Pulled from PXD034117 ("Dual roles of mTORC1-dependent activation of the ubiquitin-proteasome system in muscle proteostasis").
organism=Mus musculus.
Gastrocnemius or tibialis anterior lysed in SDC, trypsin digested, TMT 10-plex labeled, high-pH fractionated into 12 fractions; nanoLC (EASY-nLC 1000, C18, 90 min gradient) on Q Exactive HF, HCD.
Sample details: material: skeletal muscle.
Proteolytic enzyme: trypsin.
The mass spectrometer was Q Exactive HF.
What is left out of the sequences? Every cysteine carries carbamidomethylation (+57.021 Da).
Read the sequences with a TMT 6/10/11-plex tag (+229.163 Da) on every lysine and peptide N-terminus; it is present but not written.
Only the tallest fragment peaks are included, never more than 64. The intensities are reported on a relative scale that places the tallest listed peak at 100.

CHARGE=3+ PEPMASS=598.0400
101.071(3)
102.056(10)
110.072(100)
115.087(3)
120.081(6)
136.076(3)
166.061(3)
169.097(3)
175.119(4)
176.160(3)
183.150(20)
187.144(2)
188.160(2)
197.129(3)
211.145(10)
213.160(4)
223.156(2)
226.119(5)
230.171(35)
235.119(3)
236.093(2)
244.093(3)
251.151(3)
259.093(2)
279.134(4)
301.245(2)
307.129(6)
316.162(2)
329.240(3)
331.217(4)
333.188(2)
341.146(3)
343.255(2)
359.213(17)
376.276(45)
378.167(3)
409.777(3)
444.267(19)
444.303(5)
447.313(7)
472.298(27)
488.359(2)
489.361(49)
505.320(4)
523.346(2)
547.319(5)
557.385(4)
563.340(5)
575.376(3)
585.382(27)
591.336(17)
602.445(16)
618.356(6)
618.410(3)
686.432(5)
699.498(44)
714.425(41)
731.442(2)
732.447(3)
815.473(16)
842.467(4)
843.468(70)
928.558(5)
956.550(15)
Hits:
* ELIEELHPIIK - 99%
Molecular formula: C78[13C]8H144N16[15N]2O22 | Organism: Mus musculus
Matched peaks: imm. E (102.06), imm. H (110.07), internal-PI-CO (183.15), internal-PI (211.15), internal-LH-CO (223.16), intact tag (230.17), internal-HP (235.12), internal-LH (251.15), internal-EE (259.09), a1 (331.22), b1 (359.21), y1 (376.28), a2 (444.30), b2 (472.30), y2 (489.36), a3 (557.39), b3 (585.38), y3 (602.45), a4 (686.43), y4 (699.50), b4 (714.43), a5 (815.47), b5 (843.47), a6 (928.56), b6 (956.55)
Apparently also in the isolation window: VDFPQDQLATLTGR [z=3] - y1 (175.12), y3 (333.19), b2 (444.27), y5 (547.32), b3 (591.34), y6 (618.36), y7 (731.44)